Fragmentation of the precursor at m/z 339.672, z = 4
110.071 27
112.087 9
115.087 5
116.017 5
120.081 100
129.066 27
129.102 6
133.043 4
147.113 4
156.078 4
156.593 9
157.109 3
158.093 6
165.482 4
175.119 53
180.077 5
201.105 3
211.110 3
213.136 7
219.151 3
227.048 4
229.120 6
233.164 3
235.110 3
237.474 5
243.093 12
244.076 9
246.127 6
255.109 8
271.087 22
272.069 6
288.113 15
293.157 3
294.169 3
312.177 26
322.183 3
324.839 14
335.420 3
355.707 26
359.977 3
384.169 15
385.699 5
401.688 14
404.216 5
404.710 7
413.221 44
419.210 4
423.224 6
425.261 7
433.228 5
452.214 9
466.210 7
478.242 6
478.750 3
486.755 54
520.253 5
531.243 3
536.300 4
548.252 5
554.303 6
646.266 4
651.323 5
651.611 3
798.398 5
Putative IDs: unknown
Precursor neutral mass: 1354.659 Da

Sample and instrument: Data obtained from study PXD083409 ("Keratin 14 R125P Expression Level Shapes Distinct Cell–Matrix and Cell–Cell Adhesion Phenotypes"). Material from Homo sapiens was analysed. Sample conditions: material: integrin adhesion complexes from keratinocytes; time: 72 h culture; extract: DTBP-crosslinked integrin adhesion complex isolation, in-gel trypsin digestion. The peptides come from proteins digested with trypsin. For these measurements the instrument was Q Exactive HF.